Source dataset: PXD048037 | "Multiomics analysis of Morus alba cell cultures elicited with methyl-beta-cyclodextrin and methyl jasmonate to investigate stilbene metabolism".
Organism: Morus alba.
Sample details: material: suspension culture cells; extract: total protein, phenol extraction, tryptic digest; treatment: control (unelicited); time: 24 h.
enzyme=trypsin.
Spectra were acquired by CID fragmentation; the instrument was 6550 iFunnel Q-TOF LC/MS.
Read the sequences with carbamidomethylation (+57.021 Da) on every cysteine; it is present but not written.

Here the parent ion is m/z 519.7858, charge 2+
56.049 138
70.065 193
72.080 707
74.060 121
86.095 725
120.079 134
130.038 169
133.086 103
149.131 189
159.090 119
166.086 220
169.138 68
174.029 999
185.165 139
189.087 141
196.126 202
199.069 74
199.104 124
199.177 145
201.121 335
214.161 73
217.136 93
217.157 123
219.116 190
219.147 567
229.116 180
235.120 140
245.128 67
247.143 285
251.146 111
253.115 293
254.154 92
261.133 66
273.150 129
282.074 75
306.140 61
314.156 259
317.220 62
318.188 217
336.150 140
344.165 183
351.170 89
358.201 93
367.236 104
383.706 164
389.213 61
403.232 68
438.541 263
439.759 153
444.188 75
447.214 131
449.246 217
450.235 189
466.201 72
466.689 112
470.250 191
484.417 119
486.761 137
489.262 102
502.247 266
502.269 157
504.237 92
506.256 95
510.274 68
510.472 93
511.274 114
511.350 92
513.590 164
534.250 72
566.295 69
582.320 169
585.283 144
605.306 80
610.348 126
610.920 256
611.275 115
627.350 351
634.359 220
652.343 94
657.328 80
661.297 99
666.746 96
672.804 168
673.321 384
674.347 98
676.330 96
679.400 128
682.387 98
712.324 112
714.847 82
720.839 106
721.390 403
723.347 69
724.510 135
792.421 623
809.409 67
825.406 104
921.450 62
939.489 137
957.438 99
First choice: VFASGKPVSF 99%
Molecular formula: C50H75N11O13 | Calculated monoisotopic mass: 1037.5546 Da | Backbone bonds with an ion: 7 of 9 | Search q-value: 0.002 | From protein: Glycine cleavage system P protein (L484_019506, W9RBP3) | Protein positions: 522-531 | Measured neutral mass: 1037.557 Da
Peak identities:
ion	m/z
imm P	70.065
imm V	72.080
imm F	120.079
y1	166.086
a2	219.147
b2	247.143
y2	253.115
y4	449.246
y9(2+)	470.250
precursor-NH3(2+)	511.274
y6	634.359
y7	721.390
y8	792.421
y9	939.489